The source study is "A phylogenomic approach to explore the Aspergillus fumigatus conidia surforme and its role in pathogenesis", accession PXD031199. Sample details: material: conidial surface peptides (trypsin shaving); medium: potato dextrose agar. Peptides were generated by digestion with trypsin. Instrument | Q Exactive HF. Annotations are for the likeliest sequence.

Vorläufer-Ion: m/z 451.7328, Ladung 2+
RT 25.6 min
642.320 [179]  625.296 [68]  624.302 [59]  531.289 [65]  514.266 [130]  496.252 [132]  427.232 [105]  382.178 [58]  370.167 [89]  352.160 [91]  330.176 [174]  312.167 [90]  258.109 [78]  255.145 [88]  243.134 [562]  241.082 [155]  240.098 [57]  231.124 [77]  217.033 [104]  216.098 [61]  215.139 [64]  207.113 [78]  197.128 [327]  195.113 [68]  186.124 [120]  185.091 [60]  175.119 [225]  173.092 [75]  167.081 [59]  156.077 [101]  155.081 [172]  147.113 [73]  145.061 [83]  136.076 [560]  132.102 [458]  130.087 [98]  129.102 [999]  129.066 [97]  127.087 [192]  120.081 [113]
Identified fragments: y1 +L at 132.102; b2 +SG at 145.061; b4 +KG at 330.176; b5 +P at 427.232; b6 +S at 514.266; b7 +Q at 642.320; y2-H2O at 243.134; b3-H2O at 255.145; b4-H2O at 312.167; b6-H2O at 496.252; b7-H2O at 624.302; b7-NH3 at 625.296
Peptide: SGKGPSQEL
ID confidence: near certain, 99%
Modified residues: none | Mass error: +0.6 ppm | Cleavages seen: 6 of 8 | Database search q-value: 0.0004 | Measured neutral mass: 901.451 Da | Stretches of unproven order: S1-G2, K3-G4